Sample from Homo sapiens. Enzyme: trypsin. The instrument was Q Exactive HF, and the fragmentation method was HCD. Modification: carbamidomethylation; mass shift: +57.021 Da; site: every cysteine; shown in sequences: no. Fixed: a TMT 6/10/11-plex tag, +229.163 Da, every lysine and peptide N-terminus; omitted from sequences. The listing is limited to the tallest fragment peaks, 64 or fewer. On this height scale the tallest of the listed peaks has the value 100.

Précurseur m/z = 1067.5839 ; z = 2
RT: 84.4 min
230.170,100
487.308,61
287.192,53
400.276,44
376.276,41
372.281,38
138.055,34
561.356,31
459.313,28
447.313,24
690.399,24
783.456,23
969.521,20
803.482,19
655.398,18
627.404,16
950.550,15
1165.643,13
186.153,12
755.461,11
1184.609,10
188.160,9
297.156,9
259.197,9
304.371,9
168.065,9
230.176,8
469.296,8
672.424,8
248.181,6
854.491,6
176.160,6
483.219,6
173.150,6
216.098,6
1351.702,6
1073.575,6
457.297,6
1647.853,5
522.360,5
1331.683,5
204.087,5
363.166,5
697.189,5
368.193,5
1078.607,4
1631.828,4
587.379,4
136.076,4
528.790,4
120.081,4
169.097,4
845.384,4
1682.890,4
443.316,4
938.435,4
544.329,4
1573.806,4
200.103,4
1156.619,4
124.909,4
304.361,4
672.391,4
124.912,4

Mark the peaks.
  230.170 tag ion
  487.308 b3
  287.192 b1
  400.276 b2
  376.276 y1
  372.281 a2
  561.356 y3
  459.313 a3
  447.313 y2
  690.399 y4
  783.456 b6
  969.521 b8
  803.482 y5
  655.398 b5
  627.404 a5
  950.550 y6
  1165.643 y8
  755.461 a6
  1184.609 b10
  297.156 int PAQ
  259.197 a1
  469.296 b3-H2O
  854.491 b7
  483.219 int PAQAD
  216.098 int SQ
  1351.702 y10
  1647.853 y13
  1331.683 b11
  363.166 int SQF
  368.193 int PAQA
  1078.607 y7
  120.081 Imm-F
  169.097 int PA
  544.329 y3-NH3
  1573.806 b13
  200.103 int AQ
  1156.619 a10
  672.391 y4-H2O

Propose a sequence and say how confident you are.
GLSPAQADSQFLENAK - 99%

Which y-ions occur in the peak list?
y1, y2, y3, y4, y5, y6, y7, y8, y10 and y13.